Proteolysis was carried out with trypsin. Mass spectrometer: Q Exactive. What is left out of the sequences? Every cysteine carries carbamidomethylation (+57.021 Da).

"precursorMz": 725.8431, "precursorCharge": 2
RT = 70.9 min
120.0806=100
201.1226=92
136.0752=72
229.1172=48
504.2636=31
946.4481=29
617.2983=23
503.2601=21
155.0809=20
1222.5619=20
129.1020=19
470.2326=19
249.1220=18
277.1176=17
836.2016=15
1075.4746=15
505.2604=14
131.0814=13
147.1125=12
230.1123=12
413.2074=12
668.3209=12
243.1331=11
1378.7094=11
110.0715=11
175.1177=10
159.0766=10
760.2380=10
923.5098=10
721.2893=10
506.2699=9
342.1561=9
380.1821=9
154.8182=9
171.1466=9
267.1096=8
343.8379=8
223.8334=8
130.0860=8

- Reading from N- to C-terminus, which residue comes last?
  The residue is lysine (K).

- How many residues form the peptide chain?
  Its length is 12 residues.

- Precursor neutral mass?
  Neutral mass = 2 × (m/z − 1.00728) = 1449.672 Da.

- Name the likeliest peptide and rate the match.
  DLFESELFGHEK
Reliability: firm, 99%

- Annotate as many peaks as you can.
  immonium H (110.07), immonium F (120.08), y1-H2O (129.10), y1-NH3 (130.09), y1 (147.11), a2 (201.12), b2 (229.12), internal EL (243.13), internal FE-CO (249.12), internal FE (277.12), y3 (413.21), y4 (470.23), y5 (617.30), y11^2+ (668.32), b6 (721.29), y8 (946.45), y9 (1075.47), y10 (1222.56)

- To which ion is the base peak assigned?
  The signal at m/z 120.0806 is annotated immonium F: the immonium ion of phenylalanine.

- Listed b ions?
  b2 and b6.

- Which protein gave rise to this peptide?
  Sigma-54 dependent transcriptional regulator (NITMOv2_3257, A0A0K2GG98), residues 207 to 218.